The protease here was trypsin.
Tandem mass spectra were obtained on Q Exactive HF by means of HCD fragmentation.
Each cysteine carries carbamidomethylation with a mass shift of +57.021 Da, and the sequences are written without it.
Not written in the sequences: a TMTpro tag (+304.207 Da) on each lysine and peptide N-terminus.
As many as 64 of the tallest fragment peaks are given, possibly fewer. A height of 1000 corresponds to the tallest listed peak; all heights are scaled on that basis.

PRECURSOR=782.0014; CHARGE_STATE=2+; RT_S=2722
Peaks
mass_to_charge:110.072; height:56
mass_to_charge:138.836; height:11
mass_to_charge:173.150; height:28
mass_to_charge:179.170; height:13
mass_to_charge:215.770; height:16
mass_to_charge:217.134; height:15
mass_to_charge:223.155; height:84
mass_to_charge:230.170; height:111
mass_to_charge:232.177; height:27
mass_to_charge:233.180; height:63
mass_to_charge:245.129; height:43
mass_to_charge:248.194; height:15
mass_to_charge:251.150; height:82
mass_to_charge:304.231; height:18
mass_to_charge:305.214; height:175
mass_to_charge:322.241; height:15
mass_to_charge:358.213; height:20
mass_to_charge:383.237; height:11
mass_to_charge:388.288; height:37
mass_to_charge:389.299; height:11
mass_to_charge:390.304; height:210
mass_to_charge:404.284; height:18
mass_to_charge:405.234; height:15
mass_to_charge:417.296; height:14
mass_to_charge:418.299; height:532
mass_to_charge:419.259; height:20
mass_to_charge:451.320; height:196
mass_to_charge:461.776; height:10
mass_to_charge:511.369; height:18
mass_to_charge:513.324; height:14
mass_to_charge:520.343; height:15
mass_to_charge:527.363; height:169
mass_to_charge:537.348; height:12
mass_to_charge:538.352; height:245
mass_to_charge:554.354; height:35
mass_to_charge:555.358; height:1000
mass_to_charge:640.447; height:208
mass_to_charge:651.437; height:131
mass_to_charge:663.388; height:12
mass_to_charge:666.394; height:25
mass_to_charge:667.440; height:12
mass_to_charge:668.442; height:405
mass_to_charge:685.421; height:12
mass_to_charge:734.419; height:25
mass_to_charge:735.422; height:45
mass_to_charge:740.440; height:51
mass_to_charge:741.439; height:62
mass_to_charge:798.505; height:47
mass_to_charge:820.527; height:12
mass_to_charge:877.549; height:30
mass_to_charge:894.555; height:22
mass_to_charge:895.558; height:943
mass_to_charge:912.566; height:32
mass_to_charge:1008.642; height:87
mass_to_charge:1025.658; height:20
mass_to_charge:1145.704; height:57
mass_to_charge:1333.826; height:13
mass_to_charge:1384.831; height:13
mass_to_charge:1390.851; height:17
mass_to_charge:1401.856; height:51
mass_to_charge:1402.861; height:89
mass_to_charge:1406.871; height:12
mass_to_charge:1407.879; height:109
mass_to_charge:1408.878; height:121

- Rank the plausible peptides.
  IHIPFISK, 0.99

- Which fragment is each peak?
  m/z 110.072: imm(H)
m/z 217.134: internal PF-CO
m/z 223.155: internal HI-CO
m/z 245.129: internal PF
m/z 251.150: internal HI
m/z 305.214: tag ion
m/z 358.213: internal IPF
m/z 390.304: a1
m/z 418.299: b1
m/z 451.320: y1
m/z 513.324: b6^2+
m/z 520.343: y2-H2O
m/z 527.363: a2
m/z 537.348: b2-H2O
m/z 538.352: y2
m/z 555.358: b2
m/z 640.447: a3
m/z 651.437: y3
m/z 668.442: b3
m/z 798.505: y4
m/z 877.549: y5-H2O
m/z 894.555: b5-H2O
m/z 895.558: y5
m/z 912.566: b5
m/z 1008.642: y6
m/z 1145.704: y7

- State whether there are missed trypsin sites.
  Zero.